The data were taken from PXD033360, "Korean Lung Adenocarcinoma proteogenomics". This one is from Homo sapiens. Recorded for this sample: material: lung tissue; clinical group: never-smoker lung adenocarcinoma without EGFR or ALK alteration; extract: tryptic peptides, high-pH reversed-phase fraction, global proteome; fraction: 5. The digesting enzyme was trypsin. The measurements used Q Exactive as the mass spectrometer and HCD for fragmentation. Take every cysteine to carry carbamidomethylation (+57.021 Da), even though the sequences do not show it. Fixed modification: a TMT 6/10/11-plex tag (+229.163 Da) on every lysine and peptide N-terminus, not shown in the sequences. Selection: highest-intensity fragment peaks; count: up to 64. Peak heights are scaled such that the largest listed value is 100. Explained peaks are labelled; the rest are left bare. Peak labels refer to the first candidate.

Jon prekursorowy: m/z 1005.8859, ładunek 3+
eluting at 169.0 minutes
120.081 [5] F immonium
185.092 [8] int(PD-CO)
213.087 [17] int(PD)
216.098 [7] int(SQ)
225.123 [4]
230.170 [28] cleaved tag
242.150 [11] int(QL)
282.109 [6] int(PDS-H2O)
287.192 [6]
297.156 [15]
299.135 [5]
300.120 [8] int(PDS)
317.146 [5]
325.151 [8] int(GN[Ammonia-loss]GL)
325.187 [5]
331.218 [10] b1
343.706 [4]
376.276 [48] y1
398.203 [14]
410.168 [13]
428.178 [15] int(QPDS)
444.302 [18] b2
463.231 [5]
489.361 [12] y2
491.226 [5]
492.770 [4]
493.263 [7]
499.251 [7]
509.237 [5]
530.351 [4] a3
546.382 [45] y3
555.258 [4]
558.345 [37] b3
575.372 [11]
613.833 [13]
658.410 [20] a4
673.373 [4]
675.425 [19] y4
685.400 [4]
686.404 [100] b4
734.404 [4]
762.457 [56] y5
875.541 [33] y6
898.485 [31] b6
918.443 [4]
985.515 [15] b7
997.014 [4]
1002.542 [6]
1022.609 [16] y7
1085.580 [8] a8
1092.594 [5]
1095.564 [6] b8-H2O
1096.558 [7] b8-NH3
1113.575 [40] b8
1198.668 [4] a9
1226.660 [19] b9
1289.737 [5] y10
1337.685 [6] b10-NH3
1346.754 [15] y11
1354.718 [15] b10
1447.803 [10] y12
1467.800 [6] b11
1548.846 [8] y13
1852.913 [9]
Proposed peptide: TLNQPDSQLQLTTGN[Ammonia-loss]GLFLSEGLK (confidence 70%)
Measured neutral mass: 3014.636 Da